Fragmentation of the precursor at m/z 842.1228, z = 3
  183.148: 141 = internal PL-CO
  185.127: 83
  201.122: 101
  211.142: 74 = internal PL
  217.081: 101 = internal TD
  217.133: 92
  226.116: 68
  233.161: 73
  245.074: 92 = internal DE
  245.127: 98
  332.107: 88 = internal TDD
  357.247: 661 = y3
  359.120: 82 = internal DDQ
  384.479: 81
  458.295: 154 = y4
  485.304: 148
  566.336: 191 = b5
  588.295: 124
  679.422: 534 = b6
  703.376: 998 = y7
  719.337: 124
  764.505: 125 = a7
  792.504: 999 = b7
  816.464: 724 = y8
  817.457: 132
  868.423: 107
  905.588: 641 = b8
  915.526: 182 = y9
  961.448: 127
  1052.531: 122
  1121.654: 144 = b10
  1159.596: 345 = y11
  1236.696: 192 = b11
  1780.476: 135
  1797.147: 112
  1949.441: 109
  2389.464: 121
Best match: RPNVVLLLTDDQDEVLGGMTPLK at M+1 [90%]
Mods: none; Chemical formula: C110H187N29O36S; Theoretical neutral mass: 2522.3414 Da; From protein: N-acetylglucosamine-6-sulfatase (GNS, P15586); Residues: 46-68; Residues the ladder does not order: R1-V5, T9-D10, D13-E14, G17-M19, P21-K23

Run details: The specimen is from Homo sapiens. The enzyme used for digestion was trypsin. Fragmentation by HCD.